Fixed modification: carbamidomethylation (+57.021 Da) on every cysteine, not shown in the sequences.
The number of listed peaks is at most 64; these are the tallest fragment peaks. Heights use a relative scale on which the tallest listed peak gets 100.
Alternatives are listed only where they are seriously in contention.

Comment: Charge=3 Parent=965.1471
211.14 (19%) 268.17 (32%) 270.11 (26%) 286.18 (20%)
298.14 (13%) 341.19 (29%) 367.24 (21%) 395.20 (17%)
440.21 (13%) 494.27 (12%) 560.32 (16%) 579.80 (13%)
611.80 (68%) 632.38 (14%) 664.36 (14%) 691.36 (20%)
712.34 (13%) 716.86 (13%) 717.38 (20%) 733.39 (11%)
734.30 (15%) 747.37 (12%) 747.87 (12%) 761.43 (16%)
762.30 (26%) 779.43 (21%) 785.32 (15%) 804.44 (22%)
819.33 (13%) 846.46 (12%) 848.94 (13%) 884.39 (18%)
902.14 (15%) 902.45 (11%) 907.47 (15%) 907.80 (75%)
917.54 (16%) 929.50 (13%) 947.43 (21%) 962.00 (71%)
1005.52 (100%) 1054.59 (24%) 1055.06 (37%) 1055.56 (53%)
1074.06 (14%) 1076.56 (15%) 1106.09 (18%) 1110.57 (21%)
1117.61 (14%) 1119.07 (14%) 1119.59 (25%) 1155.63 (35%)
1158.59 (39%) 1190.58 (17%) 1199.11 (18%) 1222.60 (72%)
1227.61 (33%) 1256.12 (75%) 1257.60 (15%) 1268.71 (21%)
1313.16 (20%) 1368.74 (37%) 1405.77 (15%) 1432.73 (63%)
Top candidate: GDPLGGCQVSPEGYAHLTHLLMGLASGR
Chance of being right: 0.99
Mods: only the fixed ones | Chemical formula: C124H197N37O39S2 | Precursor error: +6.4 ppm | Species: Homo sapiens | Precursor neutral mass: 2892.419 Da
Assigned peaks: 1005.52 y19++, 907.80 y26+++, 1256.12 y24++, 962.00 y18++, 1055.56 y20++ M+1, 1055.06 y20++, 1155.63 y11, 1227.61 y23++, 268.17 PLG internal, 270.11 b3, 1054.59 y10, 804.44 y8, 1268.71 y12, 1110.57 y21-NH3++, 691.36 y7, 1199.11 y22++, 884.39 b9, 1190.58 y22-NH3++, 560.32 y6, 917.54 y9, 1405.77 y13, 785.32 b8, 1119.07 y21++, 440.21 b5, 848.94 y16++

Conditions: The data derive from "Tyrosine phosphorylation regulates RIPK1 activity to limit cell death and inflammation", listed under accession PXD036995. Species of origin: Homo sapiens. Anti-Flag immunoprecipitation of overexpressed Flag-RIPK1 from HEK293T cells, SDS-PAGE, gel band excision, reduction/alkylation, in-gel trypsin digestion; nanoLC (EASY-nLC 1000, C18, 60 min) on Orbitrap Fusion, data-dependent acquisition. Conditions of this sample: strain: HEK293T; material: cells; genotype: overexpression of Flag-tagged human RIPK1; treatment: anti-Flag pull-down of Flag-RIPK1; extract: anti-Flag immunoprecipitate, in-gel tryptic digest. Protein digestion was performed with trypsin. Note that the data were acquired on Orbitrap Fusion with HCD fragmentation.